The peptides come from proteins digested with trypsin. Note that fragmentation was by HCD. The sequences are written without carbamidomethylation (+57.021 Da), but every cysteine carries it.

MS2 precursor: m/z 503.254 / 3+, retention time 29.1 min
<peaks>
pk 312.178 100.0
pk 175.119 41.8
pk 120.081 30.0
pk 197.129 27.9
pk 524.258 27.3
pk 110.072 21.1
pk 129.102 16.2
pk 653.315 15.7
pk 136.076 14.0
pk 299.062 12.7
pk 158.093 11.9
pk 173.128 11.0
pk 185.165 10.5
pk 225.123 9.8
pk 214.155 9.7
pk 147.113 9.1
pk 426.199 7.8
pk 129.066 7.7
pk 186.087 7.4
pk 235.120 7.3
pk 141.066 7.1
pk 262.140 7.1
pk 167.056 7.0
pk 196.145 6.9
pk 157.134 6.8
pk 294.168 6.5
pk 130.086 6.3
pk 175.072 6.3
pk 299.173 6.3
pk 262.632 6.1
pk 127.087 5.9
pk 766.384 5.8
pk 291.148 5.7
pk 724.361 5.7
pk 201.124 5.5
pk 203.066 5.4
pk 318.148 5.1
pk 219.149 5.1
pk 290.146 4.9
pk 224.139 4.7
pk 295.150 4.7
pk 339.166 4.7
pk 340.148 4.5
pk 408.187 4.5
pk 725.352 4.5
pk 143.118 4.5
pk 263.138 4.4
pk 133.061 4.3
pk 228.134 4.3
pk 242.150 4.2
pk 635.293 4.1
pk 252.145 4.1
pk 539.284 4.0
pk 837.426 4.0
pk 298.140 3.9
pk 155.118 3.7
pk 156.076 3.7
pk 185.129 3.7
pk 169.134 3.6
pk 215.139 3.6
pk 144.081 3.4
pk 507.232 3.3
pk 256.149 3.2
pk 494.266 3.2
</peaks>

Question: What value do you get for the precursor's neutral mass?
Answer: Neutral mass = 3 × (m/z − 1.00728) = 1506.740 Da.

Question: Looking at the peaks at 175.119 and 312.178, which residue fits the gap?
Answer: Between the peaks lies a gap of 137.059, matching histidine (H), for which the residue mass is 137.059.

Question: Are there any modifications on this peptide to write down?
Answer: None to report.

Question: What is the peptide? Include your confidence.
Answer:
1. QLDSINALEPDHR (confident)

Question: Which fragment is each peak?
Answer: {"y2": 312.178, "y1": 175.119, "y4": 524.258, "imm. H": 110.072, "y1-NH3": 158.093, "internal-SI-CO": 173.128, "b2-NH3": 225.123, "a2": 214.155, "b4-H2O": 426.199, "internal-NA": 186.087, "internal-AL-CO": 157.134, "y2-H2O": 294.168, "internal-DS-CO": 175.072, "internal-INA": 299.173, "y4^2": 262.632, "y6": 766.384, "b7-H2O": 724.361, "internal-SI": 201.124, "internal-DS": 203.066, "y5-H2O^2": 318.148, "b2-H2O": 224.139, "y2-NH3": 295.150, "b3-H2O": 339.166, "b3-NH3": 340.148, "b7-NH3": 725.352, "internal-IN": 228.134, "b2": 242.150, "y5-H2O": 635.293, "b5-H2O": 539.284, "y7": 837.426, "internal-AL": 185.129, "y4-NH3": 507.232}

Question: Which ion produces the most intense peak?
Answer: m/z 312.178 is y2: the last 2 residues (HR), charge 1+.